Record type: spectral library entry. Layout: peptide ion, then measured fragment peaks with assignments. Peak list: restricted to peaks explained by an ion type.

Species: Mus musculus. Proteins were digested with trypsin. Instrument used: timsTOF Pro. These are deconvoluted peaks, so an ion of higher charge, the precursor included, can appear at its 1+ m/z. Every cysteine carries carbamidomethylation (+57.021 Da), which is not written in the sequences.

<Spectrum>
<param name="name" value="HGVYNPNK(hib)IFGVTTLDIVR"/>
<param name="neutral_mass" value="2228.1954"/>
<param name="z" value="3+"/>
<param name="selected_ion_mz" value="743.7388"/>
<masses>205.097 489.742 502.297 539.319 551.817 554.233 571.262 615.382 617.362 716.430 724.440 782.357 817.476 916.552 973.569 996.490 1046.590 1081.579 1092.544 1109.574 1120.640 1233.731 1256.642 1313.668</masses>
<heights>20 40 24 19 18 31 130 72 38 242 25 88 417 83 404 1000 44 58 55 406 550 34 78 121</heights>
<ann>"internal FG" "b8-H2O²⁺" "y4" "internal PNK(hib)I" "y10-H2O²⁺" "b5-NH3" "b5" "y5" "y11²⁺" "y6" "y12²⁺" "b7" "y7" "y8" "y9" "b8" "y18²⁺" "a9" "b9-NH3" "b9" "y10" "y11" "b10" "b11"</ann>
</Spectrum>
Assignment confidence: 0.90